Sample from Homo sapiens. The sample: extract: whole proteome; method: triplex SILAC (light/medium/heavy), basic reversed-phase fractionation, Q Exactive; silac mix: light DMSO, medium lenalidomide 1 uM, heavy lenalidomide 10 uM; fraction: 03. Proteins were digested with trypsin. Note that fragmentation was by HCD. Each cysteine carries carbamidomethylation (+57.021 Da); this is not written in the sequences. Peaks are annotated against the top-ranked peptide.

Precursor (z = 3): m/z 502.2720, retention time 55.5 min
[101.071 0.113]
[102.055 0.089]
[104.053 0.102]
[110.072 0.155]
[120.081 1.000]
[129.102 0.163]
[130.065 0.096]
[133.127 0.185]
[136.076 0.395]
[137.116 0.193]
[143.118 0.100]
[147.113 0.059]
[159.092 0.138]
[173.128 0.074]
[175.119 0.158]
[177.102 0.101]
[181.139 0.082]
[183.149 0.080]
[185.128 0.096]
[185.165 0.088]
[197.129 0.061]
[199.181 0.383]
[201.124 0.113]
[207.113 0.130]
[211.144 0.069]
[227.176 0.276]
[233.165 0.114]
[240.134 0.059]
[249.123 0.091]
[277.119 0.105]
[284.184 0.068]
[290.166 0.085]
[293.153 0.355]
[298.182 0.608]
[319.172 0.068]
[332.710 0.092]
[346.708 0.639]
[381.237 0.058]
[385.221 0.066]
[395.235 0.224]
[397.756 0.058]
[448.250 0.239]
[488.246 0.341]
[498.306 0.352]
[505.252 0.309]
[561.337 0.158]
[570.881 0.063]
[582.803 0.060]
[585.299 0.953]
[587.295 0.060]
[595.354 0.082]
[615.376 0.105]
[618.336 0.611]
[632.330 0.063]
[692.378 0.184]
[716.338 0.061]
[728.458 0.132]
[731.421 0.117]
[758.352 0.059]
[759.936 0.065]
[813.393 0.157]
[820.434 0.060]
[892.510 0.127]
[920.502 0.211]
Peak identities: {"y1 +R": 175.12, "y4 +PSE": 488.25, "y5 +P": 585.30, "y5²⁺": 293.15, "y6 +M": 716.34, "y7 +P": 813.39, "b3 +DIR": 385.22, "b4 +L": 498.31, "b5 +P": 595.35, "b5²⁺": 298.18, "b6²⁺ +P": 346.71, "b7²⁺ +P": 395.24, "b8 +M": 920.50, "a2": 201.12, "a8": 892.51, "E immonium": 102.06, "M immonium": 104.05}
Sequence: DIRLPPPMPPSER
Reliability: 0.99
Chemical formula: C66H109N19O19S
Calculated monoisotopic mass: 1503.7868 Da
Precursor mass error: +4.9 ppm
Matched intensity: 39%
Bond coverage: 8 of 12
Protein: Calcium homeostasis endoplasmic reticulum protein (CHERP, Q8IWX8)
Location: 673-685
Taxon: Homo sapiens
Residues the ladder does not order: D1-R3, P10-E12